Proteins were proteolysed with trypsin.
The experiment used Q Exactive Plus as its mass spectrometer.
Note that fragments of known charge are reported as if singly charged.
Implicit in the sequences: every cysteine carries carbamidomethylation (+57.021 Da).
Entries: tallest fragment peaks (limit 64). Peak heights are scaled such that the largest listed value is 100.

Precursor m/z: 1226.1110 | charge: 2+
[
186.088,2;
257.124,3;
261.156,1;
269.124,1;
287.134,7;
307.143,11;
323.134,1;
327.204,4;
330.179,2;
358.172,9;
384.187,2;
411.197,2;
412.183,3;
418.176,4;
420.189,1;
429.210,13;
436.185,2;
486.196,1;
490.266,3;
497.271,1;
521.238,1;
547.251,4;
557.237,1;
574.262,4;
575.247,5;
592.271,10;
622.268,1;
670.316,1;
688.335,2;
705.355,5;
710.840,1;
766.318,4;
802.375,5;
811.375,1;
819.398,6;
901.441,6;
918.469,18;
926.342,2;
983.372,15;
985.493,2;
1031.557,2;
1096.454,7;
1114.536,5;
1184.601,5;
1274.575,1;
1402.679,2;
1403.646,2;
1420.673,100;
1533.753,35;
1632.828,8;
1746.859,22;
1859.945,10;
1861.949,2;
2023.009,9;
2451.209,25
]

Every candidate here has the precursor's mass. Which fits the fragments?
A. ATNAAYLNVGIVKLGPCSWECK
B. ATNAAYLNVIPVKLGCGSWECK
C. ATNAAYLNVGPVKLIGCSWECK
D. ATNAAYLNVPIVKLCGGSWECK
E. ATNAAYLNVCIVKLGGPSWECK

The answer is B. Looking at matched b and y ions, we get 15 for A, 22 for B, 16 for C, 18 for D and 15 for E.

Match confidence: secure
Fragment ions: 307.143 -> y(2), 436.185 -> y(3), 622.268 -> y(4), 766.318 -> y(6), 926.342 -> y(7), 983.372 -> y(8), 1096.454 -> y(9), 1420.673 -> y(12), 710.840 -> y(12)++, 1533.753 -> y(13), 1632.828 -> y(14), 1746.859 -> y(15), 1859.945 -> y(16), 2023.009 -> y(17), 287.134 -> b(3), 358.172 -> b(4), 429.210 -> b(5), 592.271 -> b(6), 705.355 -> b(7), 819.398 -> b(8), 918.469 -> b(9), 1031.557 -> b(10), 418.176 -> y(3)-H2O, 1403.646 -> y(12)-NH3, 269.124 -> b(3)-H2O, 411.197 -> b(5)-H2O, 412.183 -> b(5)-NH3, 574.262 -> b(6)-H2O, 575.247 -> b(6)-NH3, 688.335 -> b(7)-NH3, 802.375 -> b(8)-NH3, 901.441 -> b(9)-NH3, 330.179 -> a(4), 2451.209 -> parent, 186.088 -> int. NA, 257.124 -> int. NAA, 327.204 -> int. LNV, 420.189 -> int. NAAY, 490.266 -> int. YLNV